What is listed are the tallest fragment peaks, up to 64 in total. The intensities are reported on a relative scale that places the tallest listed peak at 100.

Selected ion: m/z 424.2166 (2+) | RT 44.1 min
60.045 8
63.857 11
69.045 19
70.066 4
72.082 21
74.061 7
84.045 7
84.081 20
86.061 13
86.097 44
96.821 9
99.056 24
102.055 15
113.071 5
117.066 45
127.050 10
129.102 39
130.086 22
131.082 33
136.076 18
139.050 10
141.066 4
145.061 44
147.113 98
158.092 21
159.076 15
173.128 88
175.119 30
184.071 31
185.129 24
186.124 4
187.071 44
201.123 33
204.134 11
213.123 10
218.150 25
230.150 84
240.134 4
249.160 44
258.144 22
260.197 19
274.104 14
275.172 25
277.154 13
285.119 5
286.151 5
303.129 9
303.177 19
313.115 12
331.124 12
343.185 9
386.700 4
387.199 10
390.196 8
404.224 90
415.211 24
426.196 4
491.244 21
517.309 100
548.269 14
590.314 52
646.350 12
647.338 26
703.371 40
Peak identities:
60.05	S immonium
74.06	T immonium
84.05	E-H2O immonium
86.10	L/I immonium
102.06	E immonium
117.07	a2
127.05	b2-H2O
145.06	b2
158.09	y1-NH3
175.12	y1
184.07	b3-H2O
274.10	SGE internal
286.15	y2-NH3
303.13	a4
303.18	y2
313.12	b4-H2O
331.12	b4
343.19	y6-H2O++
386.70	y7-H2O++
387.20	y3-NH3
404.22	y3
415.21	prec-H2O++
426.20	b5-H2O
517.31	y4
646.35	y5
703.37	y6
Sequences that fit: {"GSGELTQR": "99%"}
PTMs: none; Chemical formula: C33H58N12O14; Mass error: -1.1 ppm; Share of listed intensity explained: 40%; Backbone bonds with an ion: 6 of 7; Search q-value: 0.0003; Observed mass: 846.419 Da; Residues the ladder does not order: G1-S2

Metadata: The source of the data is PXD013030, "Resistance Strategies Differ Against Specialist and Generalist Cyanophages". Conditions of this sample: organism: Synechococcus; treatment: cyanophage infection. Enzyme used for proteolysis: trypsin. Peptides were fragmented with HCD and the spectra were recorded on Q Exactive.